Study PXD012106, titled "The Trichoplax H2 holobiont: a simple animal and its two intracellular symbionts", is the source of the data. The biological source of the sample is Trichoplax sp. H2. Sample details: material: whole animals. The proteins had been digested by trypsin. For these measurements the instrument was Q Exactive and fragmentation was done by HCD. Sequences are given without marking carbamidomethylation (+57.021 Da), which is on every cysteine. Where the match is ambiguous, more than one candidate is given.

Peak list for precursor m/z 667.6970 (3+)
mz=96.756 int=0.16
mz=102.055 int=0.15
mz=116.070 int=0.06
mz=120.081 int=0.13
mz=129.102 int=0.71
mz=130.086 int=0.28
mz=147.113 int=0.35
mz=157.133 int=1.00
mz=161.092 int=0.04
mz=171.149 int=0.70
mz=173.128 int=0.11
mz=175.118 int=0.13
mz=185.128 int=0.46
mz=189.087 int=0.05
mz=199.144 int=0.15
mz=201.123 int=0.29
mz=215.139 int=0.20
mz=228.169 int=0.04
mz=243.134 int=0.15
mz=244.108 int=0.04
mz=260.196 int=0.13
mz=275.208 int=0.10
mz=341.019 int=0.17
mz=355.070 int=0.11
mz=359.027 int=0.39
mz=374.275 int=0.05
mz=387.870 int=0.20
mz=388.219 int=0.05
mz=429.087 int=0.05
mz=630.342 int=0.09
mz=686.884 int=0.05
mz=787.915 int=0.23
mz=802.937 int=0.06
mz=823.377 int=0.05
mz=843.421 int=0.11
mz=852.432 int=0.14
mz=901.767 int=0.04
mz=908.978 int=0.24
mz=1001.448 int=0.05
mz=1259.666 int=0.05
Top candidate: ALLESDIDDEVKAEVVKK
Certainty: 90%
Chemical formula: C87H149N21O32
Share of listed intensity explained: 69%
Bonds covered: 8 of 17
Neutral mass: 2000.069 Da
Order taken from the database: A1-L2, S5-D6, D8-V15
Peak labels:
Imm-E: 102.055
y1-H2O: 129.102
y1-NH3: 130.086
y1: 147.113
a2: 157.133
internal-VV-CO: 171.149
b2: 185.128
internal-VV: 199.144
internal-LE-CO: 215.139
internal-VK: 228.169
internal-LE: 243.134
y2: 275.208
y3: 374.275
y11 2+: 630.342
y12 2+: 686.884
y14 2+: 787.915
y15-H2O 2+: 843.421
y15 2+: 852.432
y16 2+: 908.978
y11: 1259.666